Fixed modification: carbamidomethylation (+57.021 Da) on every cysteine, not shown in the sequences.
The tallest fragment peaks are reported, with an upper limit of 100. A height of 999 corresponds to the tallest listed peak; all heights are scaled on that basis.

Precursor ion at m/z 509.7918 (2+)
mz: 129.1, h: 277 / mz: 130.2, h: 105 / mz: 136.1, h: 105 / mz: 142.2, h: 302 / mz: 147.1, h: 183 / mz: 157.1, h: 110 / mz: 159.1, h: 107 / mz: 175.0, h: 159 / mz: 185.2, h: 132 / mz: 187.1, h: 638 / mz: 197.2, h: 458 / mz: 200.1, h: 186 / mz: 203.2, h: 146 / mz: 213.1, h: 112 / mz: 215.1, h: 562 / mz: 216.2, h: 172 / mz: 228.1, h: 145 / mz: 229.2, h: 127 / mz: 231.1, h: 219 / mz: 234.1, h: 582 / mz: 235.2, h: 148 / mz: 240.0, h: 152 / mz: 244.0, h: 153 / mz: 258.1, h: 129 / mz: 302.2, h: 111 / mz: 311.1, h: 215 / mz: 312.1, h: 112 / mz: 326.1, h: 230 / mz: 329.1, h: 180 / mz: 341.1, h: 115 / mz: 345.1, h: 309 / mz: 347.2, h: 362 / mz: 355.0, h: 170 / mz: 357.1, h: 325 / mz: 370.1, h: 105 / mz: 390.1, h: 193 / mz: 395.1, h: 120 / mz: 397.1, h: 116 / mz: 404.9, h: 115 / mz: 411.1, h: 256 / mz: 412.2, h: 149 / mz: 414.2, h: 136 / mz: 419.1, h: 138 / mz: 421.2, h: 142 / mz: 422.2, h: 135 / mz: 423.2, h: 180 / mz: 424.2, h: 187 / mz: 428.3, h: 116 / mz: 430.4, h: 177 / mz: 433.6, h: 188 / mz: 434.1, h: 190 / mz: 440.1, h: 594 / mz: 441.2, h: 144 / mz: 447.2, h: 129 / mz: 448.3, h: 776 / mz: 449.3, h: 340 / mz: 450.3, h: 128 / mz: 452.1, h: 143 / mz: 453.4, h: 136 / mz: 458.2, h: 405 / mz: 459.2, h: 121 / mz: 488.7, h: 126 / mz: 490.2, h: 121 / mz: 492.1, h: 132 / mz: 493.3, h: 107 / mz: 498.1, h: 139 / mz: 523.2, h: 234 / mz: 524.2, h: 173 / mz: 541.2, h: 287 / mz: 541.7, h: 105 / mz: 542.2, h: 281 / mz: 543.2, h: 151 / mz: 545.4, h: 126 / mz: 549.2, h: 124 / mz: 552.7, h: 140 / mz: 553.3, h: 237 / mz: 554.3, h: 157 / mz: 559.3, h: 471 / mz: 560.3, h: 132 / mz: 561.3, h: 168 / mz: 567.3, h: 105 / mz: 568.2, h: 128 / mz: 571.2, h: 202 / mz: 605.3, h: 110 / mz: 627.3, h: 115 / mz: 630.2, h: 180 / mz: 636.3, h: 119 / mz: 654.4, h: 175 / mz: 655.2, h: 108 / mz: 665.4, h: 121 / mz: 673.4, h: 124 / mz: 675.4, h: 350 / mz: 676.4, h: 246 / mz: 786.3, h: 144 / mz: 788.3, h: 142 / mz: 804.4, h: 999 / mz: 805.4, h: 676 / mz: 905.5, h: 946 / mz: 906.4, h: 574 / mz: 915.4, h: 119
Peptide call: ITENITISK
Reliability: near certain, 99%
Chemical formula: C44H79N11O16 | Calculated monoisotopic mass: 1017.5706 Da | Error: -1.5 ppm | Share of listed intensity explained: 38% | Cleavages seen: 8 of 8
Peak annotations:
y1-H2O 129.1
y1 147.1
a2 187.1
b2-H2O 197.2
b2 215.1
y2 234.1
b3-H2O 326.1
y3 347.2
y4 448.3
y8 2+ 453.4
b4 458.2
b4 iso1 459.2
b5-H2O 553.3
y5 561.3
b5 571.2
b6-H2O 654.4
y6 675.4
y7 804.4
y8 905.5
y8 iso1 906.4

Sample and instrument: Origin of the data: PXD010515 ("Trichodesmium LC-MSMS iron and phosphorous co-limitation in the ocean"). Species: Trichodesmium erythraeum IMS101. Sample conditions: strain: IMS101. The sample was digested using trypsin. For these measurements the instrument was Orbitrap Fusion. Fragment m/z values are accurate only to about 0.5.